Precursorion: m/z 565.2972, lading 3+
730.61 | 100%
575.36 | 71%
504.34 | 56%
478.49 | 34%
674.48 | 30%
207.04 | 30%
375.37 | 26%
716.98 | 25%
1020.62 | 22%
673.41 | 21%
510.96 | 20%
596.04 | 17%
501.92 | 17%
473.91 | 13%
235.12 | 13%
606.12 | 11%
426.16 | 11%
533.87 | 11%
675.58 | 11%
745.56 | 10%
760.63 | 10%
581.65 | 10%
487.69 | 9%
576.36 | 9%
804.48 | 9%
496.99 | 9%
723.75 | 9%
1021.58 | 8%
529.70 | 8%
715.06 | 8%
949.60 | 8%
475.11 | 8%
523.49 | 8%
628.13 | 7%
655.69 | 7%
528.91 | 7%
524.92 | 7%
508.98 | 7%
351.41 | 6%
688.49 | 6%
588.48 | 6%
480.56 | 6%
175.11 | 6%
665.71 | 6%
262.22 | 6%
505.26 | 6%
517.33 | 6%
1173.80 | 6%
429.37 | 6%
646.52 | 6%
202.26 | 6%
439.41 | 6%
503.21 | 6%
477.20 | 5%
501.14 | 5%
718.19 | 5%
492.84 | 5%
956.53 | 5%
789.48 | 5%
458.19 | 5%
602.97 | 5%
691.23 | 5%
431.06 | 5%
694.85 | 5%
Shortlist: unassigned
Observed mass: 1692.870 Da

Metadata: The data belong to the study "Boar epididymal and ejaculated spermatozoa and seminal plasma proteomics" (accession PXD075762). The biological material was derived from Sus scrofa domesticus. SDS protein extraction, SDS-PAGE (4-20%) cut into 20 bands, in-gel digestion, C18 zip-tip cleanup; nanoLC (PepMap C18 50 cm, 90 min gradient) on LTQ Orbitrap Velos, positive DDA top-20 CID. The sample: strain: Pietrain; material: epididymal spermatozoa; health: mature fertile; fraction: gel band 14; extract: SDS extraction, SDS-PAGE in-gel tryptic digest. For digestion, trypsin was used. The mass spectrometer used was LTQ Orbitrap Velos, with CID as the fragmentation method. Fragment masses are of low resolution, good to about 0.5 m/z.